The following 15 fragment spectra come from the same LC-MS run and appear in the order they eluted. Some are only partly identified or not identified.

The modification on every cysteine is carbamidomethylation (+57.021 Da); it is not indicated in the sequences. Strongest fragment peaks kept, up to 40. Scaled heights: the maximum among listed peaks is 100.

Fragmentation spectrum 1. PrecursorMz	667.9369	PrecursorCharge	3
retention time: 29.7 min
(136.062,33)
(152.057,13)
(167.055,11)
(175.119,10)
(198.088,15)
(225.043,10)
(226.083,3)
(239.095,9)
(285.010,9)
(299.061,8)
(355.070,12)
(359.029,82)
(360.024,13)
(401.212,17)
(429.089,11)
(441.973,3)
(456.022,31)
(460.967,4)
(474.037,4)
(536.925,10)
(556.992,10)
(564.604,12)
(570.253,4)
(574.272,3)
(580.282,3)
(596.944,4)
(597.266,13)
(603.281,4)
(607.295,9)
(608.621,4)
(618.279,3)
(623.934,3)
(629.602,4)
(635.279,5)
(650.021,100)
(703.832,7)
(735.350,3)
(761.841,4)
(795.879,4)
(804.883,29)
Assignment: NT(ph)PSQHSHSIQHS(ph)PER
Confidence: 0.85
Other possibilities: something else 0.15
Monoisotopic mass: 2000.7891 Da | Precursor neutral mass: 2000.789 Da
Fragment annotation:
y1 175.119
y3 401.212
y12++ 761.841
y5-H3PO4 607.295
y6-H3PO4 735.350
y10-H3PO4++ 580.282
y14-H3PO4++ 804.883
b2-H3PO4 198.088
precursor-H3PO4+++ 635.279

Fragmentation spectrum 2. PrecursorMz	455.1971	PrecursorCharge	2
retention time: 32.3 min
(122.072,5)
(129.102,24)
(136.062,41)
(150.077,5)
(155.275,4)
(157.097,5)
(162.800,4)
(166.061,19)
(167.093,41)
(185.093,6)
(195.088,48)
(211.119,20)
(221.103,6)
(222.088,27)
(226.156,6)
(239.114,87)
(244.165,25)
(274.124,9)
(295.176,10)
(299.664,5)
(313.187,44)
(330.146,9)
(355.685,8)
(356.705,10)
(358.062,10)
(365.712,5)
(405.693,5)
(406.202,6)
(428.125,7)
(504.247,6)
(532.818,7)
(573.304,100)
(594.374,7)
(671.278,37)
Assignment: THPYS(ph)PK
Confidence: 0.90
Monoisotopic mass: 908.3793 Da | Precursor neutral mass: 908.380 Da
Fragment annotation:
y2 244.165
y5 671.278
b2 239.114
y1-H2O 129.102
y2-H2O 226.156
y3-H3PO4 313.187
y5-H3PO4 573.304
y6-H3PO4++ 355.685
b2-H2O 221.103
a2 211.119
precursor-H3PO4++ 406.202
internal-PYS(ph) 428.125

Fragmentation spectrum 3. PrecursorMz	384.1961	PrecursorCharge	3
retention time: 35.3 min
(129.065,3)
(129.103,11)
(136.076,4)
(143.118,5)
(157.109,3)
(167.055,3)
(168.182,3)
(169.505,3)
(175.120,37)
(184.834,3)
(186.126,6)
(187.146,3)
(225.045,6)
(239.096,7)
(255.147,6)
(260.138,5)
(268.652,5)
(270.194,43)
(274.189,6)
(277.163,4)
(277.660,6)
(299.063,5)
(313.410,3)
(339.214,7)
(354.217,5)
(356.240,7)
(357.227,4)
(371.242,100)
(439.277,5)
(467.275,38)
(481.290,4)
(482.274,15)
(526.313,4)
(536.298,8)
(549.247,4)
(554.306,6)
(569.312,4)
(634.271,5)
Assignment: RIS(ph)QSQPVR
Confidence: 0.65
Other possibilities: RISQS(ph)QPVR 0.30
The peaks do not settle the modification site.
Precursor neutral mass: 1149.566 Da
Fragment annotation (first sequence):
y1 175.120
y2 274.189
y3 371.242
y3++ 186.126
b2 270.194
y1-H2O 157.109
y3-NH3 354.217
y4-H2O 481.290
y4-NH3 482.274
y5-NH3 569.312
b3-H3PO4 339.214
b4-H3PO4 467.275
b5-H3PO4 554.306
b5-H2O 634.271
b5-H3PO4++ 277.660

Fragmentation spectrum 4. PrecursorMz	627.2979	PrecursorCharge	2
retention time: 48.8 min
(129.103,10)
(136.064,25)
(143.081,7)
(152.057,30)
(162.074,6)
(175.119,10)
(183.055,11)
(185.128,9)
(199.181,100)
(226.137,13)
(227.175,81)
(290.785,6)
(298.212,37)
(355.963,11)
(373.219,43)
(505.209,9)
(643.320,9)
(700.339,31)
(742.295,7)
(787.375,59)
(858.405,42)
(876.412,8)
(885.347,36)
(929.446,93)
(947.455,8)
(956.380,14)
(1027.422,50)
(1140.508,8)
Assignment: LLAASGSNS(ph)PTR
Confidence: 0.70
Other possibilities: LLAASGS(ph)NSPTR 0.25
The peaks do not settle the modification site.
Precursor neutral mass: 1252.581 Da
Fragment annotation (first sequence):
y1 175.119
y3 373.219
y8 885.347
y9 956.380
y10 1027.422
y11 1140.508
b2 227.175
b3 298.212
y6-H3PO4 643.320
y7-H3PO4 700.339
y8-H3PO4 787.375
y9-H3PO4 858.405
y10-H3PO4 929.446
y10-H2O++ 505.209
a2 199.181
internal-AA 143.081
internal-LA 185.128

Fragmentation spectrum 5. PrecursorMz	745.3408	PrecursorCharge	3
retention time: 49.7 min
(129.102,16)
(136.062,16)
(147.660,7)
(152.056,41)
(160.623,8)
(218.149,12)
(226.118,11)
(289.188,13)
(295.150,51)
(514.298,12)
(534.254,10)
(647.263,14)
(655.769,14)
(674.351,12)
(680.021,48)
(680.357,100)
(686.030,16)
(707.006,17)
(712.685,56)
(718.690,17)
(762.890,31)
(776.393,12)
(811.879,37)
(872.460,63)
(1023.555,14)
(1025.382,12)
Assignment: RS(ph)S(ph)PSARPPDVPGQQPQAAK
Confidence: 0.65
Other possibilities: RSS(ph)PS(ph)ARPPDVPGQQPQAAK 0.15; RS(ph)SPS(ph)ARPPDVPGQQPQAAK 0.05
The peaks do not settle the modification site.
Precursor neutral mass: 2233.001 Da
Fragment annotation (first sequence):
y2 218.149
y3 289.188
y5 514.298
y10 1023.555
y17++ 872.460
b11++ 655.769
y1-H2O 129.102
b11-NH3++ 647.263
b15-H3PO4++ 811.879
precursor-H3PO4+++ 712.685

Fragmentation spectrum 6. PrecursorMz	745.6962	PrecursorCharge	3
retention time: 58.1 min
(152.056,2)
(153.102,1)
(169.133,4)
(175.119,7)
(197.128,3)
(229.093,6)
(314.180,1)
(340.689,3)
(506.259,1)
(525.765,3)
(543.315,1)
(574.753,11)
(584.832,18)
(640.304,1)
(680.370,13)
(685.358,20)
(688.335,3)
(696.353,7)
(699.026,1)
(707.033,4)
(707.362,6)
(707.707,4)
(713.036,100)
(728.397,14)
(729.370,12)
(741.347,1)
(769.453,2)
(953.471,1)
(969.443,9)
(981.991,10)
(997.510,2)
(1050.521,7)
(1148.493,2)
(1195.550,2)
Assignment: T(ph)PPRRPVPVADCEPPPVDR
Confidence: 0.60
Other possibilities: something else 0.40
Precursor neutral mass: 2234.067 Da
Fragment annotation:
y1 175.119
y6 680.370
y6++ 340.689
y8 969.443
y18+++ 685.358
b11-H3PO4++ 584.832
b13-H3PO4++ 729.370
b18-H3PO4++ 981.991
precursor-H3PO4+++ 713.036
internal-PV-CO 169.133
internal-PV 197.128
internal-PPPVD 506.259

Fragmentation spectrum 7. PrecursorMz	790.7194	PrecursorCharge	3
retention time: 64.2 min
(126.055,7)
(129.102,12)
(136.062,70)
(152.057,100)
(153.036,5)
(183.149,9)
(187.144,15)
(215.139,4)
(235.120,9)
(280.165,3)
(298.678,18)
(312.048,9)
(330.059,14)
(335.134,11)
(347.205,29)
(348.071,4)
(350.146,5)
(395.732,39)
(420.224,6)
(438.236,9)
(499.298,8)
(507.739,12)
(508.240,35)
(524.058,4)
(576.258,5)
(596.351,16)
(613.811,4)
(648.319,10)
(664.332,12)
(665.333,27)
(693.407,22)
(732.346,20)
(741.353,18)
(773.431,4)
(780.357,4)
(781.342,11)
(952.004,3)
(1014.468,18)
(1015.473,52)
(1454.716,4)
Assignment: TLSS(ph)PSNRPSGETSVPPPPAVGR
Confidence: 0.30
Other possibilities: TLS(ph)SPSNRPSGETSVPPPPAVGR 0.10; TLSSPSNRPSGET(ph)SVPPPPAVGR 0.05; TLSSPSNRPSGETS(ph)VPPPPAVGR 0.05; something else 0.50
The peaks do not settle the modification site.
Precursor neutral mass: 2369.136 Da
Fragment annotation (first sequence):
y5 499.298
y6 596.351
y6++ 298.678
y7 693.407
y7++ 347.205
y8++ 395.732
b2 215.139
y8-NH3 773.431
a2 187.144

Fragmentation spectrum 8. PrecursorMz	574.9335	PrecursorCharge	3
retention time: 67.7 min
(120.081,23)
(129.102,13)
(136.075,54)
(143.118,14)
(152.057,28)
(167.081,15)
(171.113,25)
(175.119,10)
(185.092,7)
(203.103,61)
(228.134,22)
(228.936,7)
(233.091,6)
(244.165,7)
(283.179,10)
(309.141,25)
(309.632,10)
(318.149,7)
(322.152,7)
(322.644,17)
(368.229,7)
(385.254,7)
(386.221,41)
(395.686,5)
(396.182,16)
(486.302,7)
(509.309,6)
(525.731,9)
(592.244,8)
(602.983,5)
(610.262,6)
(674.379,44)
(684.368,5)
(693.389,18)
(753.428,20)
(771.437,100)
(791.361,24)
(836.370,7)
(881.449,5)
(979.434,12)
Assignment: QHSSTS(ph)PFPTSTPLR
Confidence: 0.55
Other possibilities: QHSS(ph)TSPFPTSTPLR 0.15; QHSST(ph)SPFPTSTPLR 0.10; QHS(ph)STSPFPTSTPLR 0.10
The peaks do not settle the modification site.
Precursor neutral mass: 1721.779 Da
Fragment annotation (first sequence):
y1 175.119
y3 385.254
y4 486.302
y6 674.379
y7 771.437
y7++ 386.221
y3-NH3 368.229
y7-H2O 753.428
b6-H3PO4 610.262
imm. F 120.081

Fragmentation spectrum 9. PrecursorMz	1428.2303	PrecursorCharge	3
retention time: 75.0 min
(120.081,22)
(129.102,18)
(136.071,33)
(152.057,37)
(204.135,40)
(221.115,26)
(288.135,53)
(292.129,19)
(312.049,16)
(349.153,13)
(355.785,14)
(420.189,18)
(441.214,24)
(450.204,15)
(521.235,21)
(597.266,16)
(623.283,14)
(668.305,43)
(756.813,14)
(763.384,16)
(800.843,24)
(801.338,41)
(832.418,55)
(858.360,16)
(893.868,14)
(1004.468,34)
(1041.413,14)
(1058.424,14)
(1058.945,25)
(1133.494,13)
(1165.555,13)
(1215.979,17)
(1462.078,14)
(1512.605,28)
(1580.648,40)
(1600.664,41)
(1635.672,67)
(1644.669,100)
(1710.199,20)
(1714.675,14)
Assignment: no confident match
Precursor neutral mass: 4281.669 Da

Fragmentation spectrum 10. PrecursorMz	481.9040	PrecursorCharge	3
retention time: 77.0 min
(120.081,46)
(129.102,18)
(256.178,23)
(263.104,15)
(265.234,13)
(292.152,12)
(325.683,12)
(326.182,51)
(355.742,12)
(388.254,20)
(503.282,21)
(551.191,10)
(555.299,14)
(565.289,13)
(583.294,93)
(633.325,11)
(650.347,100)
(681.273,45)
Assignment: RVSS(ph)NGIFDLQK
Confidence: 0.45
Other possibilities: RVS(ph)SNGIFDLQK 0.45
The peaks do not settle the modification site.
Precursor neutral mass: 1442.690 Da
Fragment annotation (first sequence):
y3 388.254
y4 503.282
y5 650.347
y5++ 325.683
b2 256.178
b6 681.273
y1-H2O 129.102
y5-NH3 633.325
b2-NH3++ 120.081
b3-NH3 326.182
b6-H3PO4 583.294
b6-H3PO4++ 292.152
internal-FD 263.104

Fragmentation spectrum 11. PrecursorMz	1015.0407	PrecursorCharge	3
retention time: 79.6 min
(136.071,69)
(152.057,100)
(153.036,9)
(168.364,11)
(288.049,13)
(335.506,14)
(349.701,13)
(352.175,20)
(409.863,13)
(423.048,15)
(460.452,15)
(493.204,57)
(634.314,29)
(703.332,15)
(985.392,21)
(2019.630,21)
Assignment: SGSMEEDVDTS(ph)PGGDYYTSPSS(ph)PTSSSR
Confidence: 0.15
Other possibilities: SGSMEEDVDTSPGGDYYTS(ph)PSS(ph)PTSSSR 0.15; SGSMEEDVDTSPGGDYY(ph)TSPSS(ph)PTSSSR 0.10; S(ph)GSMEEDVDTSPGGDYYTSPSS(ph)PTSSSR 0.05; something else 0.55
The peaks do not settle the modification site.
Precursor neutral mass: 3042.100 Da
Fragment annotation (first sequence):
y6 634.314
y9 985.392
y9++ 493.204
y7-H3PO4 703.332
y7-H3PO4++ 352.175

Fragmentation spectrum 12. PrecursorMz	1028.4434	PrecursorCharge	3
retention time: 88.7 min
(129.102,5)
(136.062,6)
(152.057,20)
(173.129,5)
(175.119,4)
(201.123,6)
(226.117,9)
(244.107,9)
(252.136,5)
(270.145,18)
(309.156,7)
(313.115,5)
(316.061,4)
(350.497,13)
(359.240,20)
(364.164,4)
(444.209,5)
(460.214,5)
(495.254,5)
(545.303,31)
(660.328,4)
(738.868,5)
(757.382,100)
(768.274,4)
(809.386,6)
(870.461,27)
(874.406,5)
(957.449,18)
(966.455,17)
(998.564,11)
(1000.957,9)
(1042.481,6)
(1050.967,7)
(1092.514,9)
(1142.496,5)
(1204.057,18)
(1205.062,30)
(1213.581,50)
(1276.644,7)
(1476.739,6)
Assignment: LSSSSPGATVS(ph)PSS(ph)SDAEYDKLPDADLAR
Confidence: 0.15
Other possibilities: LSSSS(ph)PGATVSPSS(ph)SDAEYDKLPDADLAR 0.15; LSSSSPGATVS(ph)PSSS(ph)DAEYDKLPDADLAR 0.10; LSSSS(ph)PGATVSPSSS(ph)DAEYDKLPDADLAR 0.10; something else 0.50
The peaks do not settle the modification site.
Precursor neutral mass: 3082.308 Da
Fragment annotation (first sequence):
y1 175.119
y3 359.240
y5 545.303
y6 660.328
y7 757.382
y8 870.461
y9 998.564
y11 1276.644
y13 1476.739
y13++ 738.868
b2 201.123
y16-H3PO4++ 874.406
y18-H3PO4++ 966.455
b3-H2O 270.145
b5-H2O 444.209
a2 173.129
internal-PGA 226.117

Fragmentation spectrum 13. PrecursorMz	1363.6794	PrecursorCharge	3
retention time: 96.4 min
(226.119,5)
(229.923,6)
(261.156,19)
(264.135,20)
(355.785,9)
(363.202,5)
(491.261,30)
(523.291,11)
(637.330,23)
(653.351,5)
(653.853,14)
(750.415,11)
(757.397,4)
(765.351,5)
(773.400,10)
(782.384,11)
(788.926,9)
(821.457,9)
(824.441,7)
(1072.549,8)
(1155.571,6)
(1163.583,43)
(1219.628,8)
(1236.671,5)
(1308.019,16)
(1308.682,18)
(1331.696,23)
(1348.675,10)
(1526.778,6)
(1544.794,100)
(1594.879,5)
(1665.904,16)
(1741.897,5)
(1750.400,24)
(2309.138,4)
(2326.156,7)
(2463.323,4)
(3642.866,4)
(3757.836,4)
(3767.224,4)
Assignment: SPPVQPHT(ph)PVTISLGTAPSLQNNQPVEFNHAINYVNK
Confidence: 0.45
Other possibilities: S(ph)PPVQPHTPVTISLGTAPSLQNNQPVEFNHAINYVNK 0.35; something else 0.20
The peaks do not settle the modification site.
Precursor neutral mass: 4088.016 Da
Fragment annotation (first sequence):
y2 261.156
y4 523.291
y5 637.330
y6 750.415
y7 821.457
y9 1072.549
y10 1219.628
y11 1348.675
y13 1544.794
y20 2326.156
y20++ 1163.583
y13-H2O 1526.778
y20-NH3 2309.138
y32-H3PO4++ 1741.897
b3-H2O 264.135
b4-H2O 363.202
b5-H2O 491.261
b12-H3PO4 1236.671
b16-H3PO4 1594.879
b17-H3PO4 1665.904
internal-QP 226.119

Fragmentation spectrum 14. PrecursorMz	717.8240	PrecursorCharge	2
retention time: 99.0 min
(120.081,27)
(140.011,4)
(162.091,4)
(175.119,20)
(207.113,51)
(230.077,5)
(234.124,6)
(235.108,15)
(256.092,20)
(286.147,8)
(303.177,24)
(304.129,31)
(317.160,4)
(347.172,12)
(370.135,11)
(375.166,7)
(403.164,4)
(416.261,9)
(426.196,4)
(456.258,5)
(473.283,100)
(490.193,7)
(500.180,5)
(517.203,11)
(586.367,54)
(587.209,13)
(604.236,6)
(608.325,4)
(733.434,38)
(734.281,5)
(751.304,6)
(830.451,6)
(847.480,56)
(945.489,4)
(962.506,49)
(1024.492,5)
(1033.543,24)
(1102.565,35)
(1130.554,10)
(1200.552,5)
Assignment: SFS(ph)ADNFIGIQR
Confidence: 0.99
Monoisotopic mass: 1433.6340 Da | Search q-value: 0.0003 | Precursor neutral mass: 1433.633 Da
Fragment annotation:
y1 175.119
y2 303.177
y3 416.261
y4 473.283
y5 586.367
y6 733.434
y7 847.480
y8 962.506
y9 1033.543
b2 235.108
y2-NH3 286.147
y4-NH3 456.258
y7-NH3 830.451
y10-H3PO4 1102.565
b3-H3PO4 304.129
b4-H3PO4 375.166
b5-H3PO4 490.193
b6-H3PO4 604.236
b7-H3PO4 751.304
a2 207.113
internal-DN 230.077
imm. F 120.081

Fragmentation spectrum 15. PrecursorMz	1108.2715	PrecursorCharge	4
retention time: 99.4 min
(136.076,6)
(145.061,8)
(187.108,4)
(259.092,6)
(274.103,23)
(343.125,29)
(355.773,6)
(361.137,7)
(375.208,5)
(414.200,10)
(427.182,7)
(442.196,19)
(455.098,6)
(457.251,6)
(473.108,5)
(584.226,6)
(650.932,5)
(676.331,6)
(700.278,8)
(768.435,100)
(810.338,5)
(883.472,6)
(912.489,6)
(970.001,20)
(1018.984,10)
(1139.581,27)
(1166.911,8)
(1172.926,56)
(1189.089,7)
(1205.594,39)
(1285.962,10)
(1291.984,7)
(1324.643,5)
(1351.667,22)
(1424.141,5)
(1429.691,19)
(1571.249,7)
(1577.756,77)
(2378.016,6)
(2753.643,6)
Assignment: SGESVEEVPLYGNLHYLQTGRLS(ph)QDPEPDQQDPTLGGPAR
Confidence: 0.40
Other possibilities: SGESVEEVPLYGNLHYLQT(ph)GRLSQDPEPDQQDPTLGGPAR 0.20; SGESVEEVPLYGNLHY(ph)LQTGRLSQDPEPDQQDPTLGGPAR 0.15; SGESVEEVPLY(ph)GNLHYLQTGRLSQDPEPDQQDPTLGGPAR 0.15
The peaks do not settle the modification site.
Precursor neutral mass: 4429.057 Da
Fragment annotation (first sequence):
y5 457.251
y8 768.435
y9 883.472
y11 1139.581
y13 1351.667
y13++ 676.331
y15 1577.756
b2 145.061
b3 274.103
b4 361.137
y26-H3PO4++ 1429.691
b4-H2O 343.125
b5-H2O 442.196
b7-H2O 700.278
internal-SV 187.108
internal-EE 259.092
imm. Y 136.076

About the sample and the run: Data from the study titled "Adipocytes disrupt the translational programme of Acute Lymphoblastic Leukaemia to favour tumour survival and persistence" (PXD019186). The sample material stems from Homo sapiens. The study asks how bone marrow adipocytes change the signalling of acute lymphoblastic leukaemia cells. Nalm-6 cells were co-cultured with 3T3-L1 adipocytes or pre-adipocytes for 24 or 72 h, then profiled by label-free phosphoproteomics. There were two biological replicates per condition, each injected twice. Conditions of this sample: strain: Nalm-6; material: leukaemia cells isolated from co-culture; health: acute lymphoblastic leukaemia; medium: RPMI 1640 with 10% FBS; extract: phosphopeptides (TiO2 enrichment). The protein sample was treated with trypsin for digestion. Data acquired on Q Exactive.